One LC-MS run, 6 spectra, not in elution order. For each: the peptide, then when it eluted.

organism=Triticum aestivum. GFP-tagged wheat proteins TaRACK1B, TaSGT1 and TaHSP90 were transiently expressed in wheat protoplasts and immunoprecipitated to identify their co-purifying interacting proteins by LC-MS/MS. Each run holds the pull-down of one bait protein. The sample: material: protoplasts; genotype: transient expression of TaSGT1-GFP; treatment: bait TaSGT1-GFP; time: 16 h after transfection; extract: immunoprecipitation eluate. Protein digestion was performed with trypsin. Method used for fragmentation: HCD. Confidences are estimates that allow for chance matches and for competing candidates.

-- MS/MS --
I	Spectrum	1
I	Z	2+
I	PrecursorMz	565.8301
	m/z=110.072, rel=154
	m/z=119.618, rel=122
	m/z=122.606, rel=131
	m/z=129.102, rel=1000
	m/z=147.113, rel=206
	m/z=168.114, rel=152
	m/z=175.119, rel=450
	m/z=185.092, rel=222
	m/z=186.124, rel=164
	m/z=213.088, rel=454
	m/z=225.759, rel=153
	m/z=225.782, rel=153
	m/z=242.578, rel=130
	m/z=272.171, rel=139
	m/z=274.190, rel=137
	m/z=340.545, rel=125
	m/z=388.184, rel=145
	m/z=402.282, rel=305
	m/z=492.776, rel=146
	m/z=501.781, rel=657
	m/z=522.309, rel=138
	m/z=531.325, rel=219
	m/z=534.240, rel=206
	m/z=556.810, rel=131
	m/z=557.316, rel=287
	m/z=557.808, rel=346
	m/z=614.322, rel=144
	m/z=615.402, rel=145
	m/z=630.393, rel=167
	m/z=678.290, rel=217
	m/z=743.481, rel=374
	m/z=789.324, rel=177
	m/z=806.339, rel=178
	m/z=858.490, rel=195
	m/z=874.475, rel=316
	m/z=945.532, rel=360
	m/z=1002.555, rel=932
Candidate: KGSDLVEVRK [99%]
Fragment assignments:
* 147.11 = y(1)+
* 402.28 = y(3)+
* 531.33 = y(4)+
* 630.39 = y(5)+
* 743.48 = y(6)+
* 945.53 = y(8)+
* 1002.56 = y(9)+
* 501.78 = y(9)++
* 186.12 = b(2)+
* 388.18 = b(4)+
* 492.78 = b(9)++
* 129.10 = y(1)-H2O+
* 168.11 = b(2)-H2O+
* 557.32 = parent-NH3++
tR = 12.7 min

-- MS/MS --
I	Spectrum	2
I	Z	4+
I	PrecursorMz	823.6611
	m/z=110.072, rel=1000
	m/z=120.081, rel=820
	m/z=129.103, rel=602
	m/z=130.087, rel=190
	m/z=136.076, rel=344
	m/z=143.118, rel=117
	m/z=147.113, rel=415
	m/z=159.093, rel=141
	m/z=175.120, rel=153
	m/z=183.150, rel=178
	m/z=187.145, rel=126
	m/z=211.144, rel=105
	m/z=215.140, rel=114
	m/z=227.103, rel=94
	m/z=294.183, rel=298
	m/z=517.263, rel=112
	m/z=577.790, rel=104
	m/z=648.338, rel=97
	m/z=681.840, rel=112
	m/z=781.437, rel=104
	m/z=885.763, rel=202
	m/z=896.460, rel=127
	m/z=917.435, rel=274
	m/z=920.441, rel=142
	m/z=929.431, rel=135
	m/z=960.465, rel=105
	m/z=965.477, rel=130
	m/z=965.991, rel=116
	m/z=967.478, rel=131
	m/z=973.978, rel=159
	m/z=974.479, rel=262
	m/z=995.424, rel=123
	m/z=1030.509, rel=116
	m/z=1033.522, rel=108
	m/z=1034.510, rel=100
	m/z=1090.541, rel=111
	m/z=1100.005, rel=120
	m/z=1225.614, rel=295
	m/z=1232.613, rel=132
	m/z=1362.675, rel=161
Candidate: EHDRFWVLAAHPEMNLLAAGHDSGMIVFK [99%]
Fragment assignments:
* 147.11 = y(1)+
* 294.18 = y(2)+
* 781.44 = y(7)+
* 896.46 = y(8)+
* 1033.52 = y(9)+
* 517.26 = y(9)++
* 1090.54 = y(10)+
* 1232.61 = y(12)+
* 965.48 = y(18)++
* 577.79 = b(9)++
* 1225.61 = b(10)+
* 1362.68 = b(11)+
* 681.84 = b(11)++
* 917.44 = b(15)++
* 973.98 = b(16)++
* 1030.51 = b(17)++
* 885.76 = b(24)+++
* 929.43 = b(25)+++
* 129.10 = y(1)-H2O+
* 130.09 = y(1)-NH3+
* 227.10 = internal PE
* 110.07 = imm. H
* 120.08 = imm. F
* 159.09 = imm. W
* 974.48 = b(16)++ isotope
tR = 65.0 min

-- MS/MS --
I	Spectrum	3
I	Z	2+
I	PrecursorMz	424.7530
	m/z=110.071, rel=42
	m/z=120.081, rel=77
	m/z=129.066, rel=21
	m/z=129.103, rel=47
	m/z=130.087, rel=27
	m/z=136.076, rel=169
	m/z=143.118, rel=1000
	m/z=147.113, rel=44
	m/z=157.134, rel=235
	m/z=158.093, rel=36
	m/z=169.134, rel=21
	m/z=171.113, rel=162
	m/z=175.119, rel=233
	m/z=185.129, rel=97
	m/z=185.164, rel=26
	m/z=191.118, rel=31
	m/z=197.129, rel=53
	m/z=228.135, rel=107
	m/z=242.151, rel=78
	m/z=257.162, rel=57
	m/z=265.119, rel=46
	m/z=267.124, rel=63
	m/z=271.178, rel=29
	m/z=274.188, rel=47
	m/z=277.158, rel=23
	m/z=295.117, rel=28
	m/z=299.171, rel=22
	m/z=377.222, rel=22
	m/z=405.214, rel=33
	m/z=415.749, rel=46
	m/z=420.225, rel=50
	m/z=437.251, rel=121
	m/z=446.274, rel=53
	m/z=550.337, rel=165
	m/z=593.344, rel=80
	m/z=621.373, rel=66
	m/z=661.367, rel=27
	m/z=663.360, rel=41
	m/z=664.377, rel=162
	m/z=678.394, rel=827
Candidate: ALAFATVR [99%]
Fragment assignments:
* 175.12 = y(1)+
* 274.19 = y(2)+
* 446.27 = y(4)+
* 593.34 = y(5)+
* 664.38 = y(6)+
* 185.13 = b(2)+
* 158.09 = y(1)-NH3+
* 257.16 = y(2)-NH3+
* 157.13 = a(2)+
* 415.75 = parent-H2O++
* 120.08 = imm. F
tR = 31.7 min

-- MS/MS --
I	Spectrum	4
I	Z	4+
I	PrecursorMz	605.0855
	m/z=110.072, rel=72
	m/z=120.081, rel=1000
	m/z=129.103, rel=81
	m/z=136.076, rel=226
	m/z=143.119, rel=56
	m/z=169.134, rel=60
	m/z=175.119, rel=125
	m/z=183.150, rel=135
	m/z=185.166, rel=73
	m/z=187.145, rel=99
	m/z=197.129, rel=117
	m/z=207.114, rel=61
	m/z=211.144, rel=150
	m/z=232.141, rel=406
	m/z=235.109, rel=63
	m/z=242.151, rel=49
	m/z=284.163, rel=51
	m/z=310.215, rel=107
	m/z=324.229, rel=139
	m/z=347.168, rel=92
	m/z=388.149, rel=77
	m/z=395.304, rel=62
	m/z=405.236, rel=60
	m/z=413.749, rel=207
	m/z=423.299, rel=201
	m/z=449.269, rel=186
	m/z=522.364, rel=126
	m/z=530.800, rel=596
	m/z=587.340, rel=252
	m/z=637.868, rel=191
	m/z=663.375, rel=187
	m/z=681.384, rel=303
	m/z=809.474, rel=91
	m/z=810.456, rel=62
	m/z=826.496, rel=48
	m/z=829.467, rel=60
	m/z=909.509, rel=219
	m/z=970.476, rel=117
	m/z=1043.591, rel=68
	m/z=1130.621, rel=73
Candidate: VPIIVTGNDFSTLYAPLIRDGR [99%]
Fragment assignments:
* 175.12 = y(1)+
* 232.14 = y(2)+
* 347.17 = y(3)+
* 826.50 = y(7)+
* 413.75 = y(7)++
* 449.27 = y(8)++
* 530.80 = y(9)++
* 587.34 = y(10)++
* 637.87 = y(11)++
* 681.38 = y(12)++
* 197.13 = b(2)+
* 310.22 = b(3)+
* 423.30 = b(4)+
* 522.36 = b(5)+
* 909.51 = b(9)+
* 809.47 = y(7)-NH3+
* 405.24 = y(7)-NH3++
* 169.13 = a(2)+
* 395.30 = a(4)+
* 183.15 = internal PI-CO
* 207.11 = internal FS-CO
* 211.14 = internal PI
* 235.11 = internal FS
* 324.23 = internal PII
* 388.15 = internal TGND
* 120.08 = imm. F
* 136.08 = imm. Y
tR = 64.0 min

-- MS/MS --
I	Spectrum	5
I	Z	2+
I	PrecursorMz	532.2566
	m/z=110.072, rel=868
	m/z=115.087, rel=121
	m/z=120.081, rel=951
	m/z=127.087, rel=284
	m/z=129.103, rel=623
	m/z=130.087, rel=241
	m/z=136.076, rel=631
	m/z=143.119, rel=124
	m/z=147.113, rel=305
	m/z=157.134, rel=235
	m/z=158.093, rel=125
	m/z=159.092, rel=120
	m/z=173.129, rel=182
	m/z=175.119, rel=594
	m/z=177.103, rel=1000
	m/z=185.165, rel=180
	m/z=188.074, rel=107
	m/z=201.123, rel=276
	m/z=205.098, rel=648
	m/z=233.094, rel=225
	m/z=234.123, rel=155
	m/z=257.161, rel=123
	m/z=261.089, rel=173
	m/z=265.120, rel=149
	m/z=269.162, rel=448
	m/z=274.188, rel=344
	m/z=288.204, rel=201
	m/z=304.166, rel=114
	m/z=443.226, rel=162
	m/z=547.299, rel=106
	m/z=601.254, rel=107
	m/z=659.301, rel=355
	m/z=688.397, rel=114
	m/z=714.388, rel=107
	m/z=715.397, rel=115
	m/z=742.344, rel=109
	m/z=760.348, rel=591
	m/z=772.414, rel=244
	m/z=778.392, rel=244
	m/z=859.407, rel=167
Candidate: GFVTSESSHL [99%]
Fragment assignments:
* 269.16 = y(2)+
* 443.23 = y(4)+
* 659.30 = y(6)+
* 760.35 = y(7)+
* 205.10 = b(2)+
* 304.17 = b(3)+
* 742.34 = y(7)-H2O+
* 177.10 = a(2)+
* 173.13 = internal VT-CO
* 201.12 = internal VT
* 110.07 = imm. H
* 120.08 = imm. F
tR = 28.2 min

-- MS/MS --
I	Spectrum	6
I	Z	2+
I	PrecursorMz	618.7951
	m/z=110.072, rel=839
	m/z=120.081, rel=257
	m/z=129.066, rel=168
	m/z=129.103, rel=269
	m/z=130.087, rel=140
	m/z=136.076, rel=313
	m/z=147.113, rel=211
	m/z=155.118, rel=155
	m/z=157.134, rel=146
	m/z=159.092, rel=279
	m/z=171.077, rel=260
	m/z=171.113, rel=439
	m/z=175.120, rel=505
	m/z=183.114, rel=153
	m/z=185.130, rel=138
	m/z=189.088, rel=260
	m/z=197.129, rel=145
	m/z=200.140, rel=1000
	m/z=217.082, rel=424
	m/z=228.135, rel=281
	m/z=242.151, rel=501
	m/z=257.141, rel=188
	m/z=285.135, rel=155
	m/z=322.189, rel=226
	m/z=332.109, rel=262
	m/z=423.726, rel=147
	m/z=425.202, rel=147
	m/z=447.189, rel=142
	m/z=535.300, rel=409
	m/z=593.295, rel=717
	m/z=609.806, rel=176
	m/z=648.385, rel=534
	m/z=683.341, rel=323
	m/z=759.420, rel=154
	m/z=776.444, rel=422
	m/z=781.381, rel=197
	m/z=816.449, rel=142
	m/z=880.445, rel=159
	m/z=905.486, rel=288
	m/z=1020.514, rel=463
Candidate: TDDEQLNVFR [99%]
Fragment assignments:
* 175.12 = y(1)+
* 322.19 = y(2)+
* 535.30 = y(4)+
* 648.39 = y(5)+
* 776.44 = y(6)+
* 905.49 = y(7)+
* 1020.51 = y(8)+
* 217.08 = b(2)+
* 332.11 = b(3)+
* 759.42 = y(6)-NH3+
* 189.09 = a(2)+
* 120.08 = imm. F
tR = 37.7 min